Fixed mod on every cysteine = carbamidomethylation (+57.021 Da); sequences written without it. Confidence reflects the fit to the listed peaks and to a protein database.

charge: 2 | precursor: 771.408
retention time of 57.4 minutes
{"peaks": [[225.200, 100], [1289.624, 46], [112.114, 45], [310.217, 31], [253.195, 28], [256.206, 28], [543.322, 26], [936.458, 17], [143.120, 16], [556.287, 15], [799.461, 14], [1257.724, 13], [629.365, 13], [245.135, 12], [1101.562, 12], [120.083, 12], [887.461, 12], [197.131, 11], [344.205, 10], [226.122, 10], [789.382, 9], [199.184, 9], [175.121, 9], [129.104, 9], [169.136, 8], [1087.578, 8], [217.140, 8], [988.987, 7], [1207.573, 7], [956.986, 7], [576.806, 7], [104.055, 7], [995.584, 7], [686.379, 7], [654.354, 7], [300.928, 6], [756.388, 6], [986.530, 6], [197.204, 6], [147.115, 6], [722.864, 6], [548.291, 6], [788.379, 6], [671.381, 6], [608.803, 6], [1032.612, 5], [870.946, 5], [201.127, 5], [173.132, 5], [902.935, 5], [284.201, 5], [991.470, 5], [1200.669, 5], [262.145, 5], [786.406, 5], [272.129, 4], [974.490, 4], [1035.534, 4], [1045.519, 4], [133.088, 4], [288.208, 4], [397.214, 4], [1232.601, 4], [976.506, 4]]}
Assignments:
immonium M	104.055
a1+	112.114
y1-H2O+	129.104
y1+	147.115
int VT-CO	173.132
int VT	201.127
a2+	225.200
int QP	226.122
b2+	253.195
y2+	262.145
b3+	310.217
int PALD	397.214
y5+	543.322
b5+	556.287
y6-NH3+	654.354
y6+	671.381
y7+	786.406
y8+	887.461
y9+	986.530
y10+	1101.562
y11+	1232.601
y12+	1289.624
Putative IDs:
* [+26.0157]-IIGMDVTDQPALDK (likely, 80%)
* none of these (long shot, 20%)
Precursor neutral mass: 1540.801 Da

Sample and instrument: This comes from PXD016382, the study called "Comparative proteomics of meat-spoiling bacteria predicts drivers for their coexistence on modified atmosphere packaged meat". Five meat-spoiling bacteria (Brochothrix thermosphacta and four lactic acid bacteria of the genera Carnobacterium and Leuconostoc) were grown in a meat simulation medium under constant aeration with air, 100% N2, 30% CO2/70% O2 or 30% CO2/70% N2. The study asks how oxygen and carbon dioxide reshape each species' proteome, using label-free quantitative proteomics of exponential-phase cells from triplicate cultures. The protease used was trypsin. MS instrument: Q Exactive HF-X | fragmentation: HCD.